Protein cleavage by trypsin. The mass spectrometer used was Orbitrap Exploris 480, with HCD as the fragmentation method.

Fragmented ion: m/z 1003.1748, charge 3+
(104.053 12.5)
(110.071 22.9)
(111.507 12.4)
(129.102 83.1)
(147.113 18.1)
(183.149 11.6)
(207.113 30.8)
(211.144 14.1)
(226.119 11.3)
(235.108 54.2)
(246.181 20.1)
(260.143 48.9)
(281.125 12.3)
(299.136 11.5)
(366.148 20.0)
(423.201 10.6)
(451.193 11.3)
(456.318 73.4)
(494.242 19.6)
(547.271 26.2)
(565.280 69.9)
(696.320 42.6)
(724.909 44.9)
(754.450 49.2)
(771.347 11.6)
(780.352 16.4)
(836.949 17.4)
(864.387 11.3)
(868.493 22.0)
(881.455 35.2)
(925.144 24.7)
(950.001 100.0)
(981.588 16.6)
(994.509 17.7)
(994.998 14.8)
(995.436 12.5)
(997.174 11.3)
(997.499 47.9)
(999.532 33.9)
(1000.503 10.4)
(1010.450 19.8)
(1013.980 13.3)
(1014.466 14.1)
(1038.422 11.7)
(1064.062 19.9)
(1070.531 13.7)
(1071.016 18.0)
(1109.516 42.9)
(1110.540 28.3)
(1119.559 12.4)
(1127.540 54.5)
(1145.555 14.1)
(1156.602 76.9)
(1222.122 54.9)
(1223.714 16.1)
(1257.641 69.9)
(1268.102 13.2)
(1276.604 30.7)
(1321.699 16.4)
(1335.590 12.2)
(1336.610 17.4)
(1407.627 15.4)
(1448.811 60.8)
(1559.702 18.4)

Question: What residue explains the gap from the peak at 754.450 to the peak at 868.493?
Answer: Subtraction gives 114.043, which matches the residue mass of asparagine (N) (114.043).

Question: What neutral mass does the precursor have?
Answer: That works out to 3006.503 Da: (m/z − 1.00728) × 3.

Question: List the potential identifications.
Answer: AYMKAMGQEVPESHPQLELNPSNPLVK (99%)

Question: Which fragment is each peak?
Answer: 104.053 immonium M | 110.071 immonium H | 129.102 y1-H2O | 147.113 y1 | 183.149 internal PL-CO | 207.113 a2 | 211.144 internal PL | 226.119 internal PQ | 235.108 b2 | 246.181 y2 | 260.143 internal MK | 281.125 internal NPS-H2O | 299.136 internal NPS | 366.148 b3 | 451.193 internal PESH | 456.318 y4 | 494.242 b4 | 547.271 b5-H2O | 565.280 b5 | 696.320 b6 | 724.909 y13^2 | 754.450 y7 | 771.347 b14-H2O^2 | 780.352 b14^2 | 836.949 y15^2 | 864.387 b8-NH3 | 868.493 y8 | 881.455 y24^3 | 925.144 y25^3 | 950.001 y17^2 | 981.588 y9 | 997.174 p-H2O^3 | 997.499 p-NH3^3 | 999.532 y18^2 | 1010.450 b9 | 1013.980 b18^2 | 1064.062 y19^2 | 1070.531 b19^2 | 1109.516 b10 | 1119.559 y20-NH3^2 | 1127.540 b20^2 | 1156.602 y21^2 | 1222.122 y22^2 | 1223.714 y11 | 1257.641 y23^2 | 1268.102 b23-NH3^2 | 1276.604 b23^2 | 1321.699 y24^2 | 1335.590 b12 | 1448.811 y13 | 1559.702 b14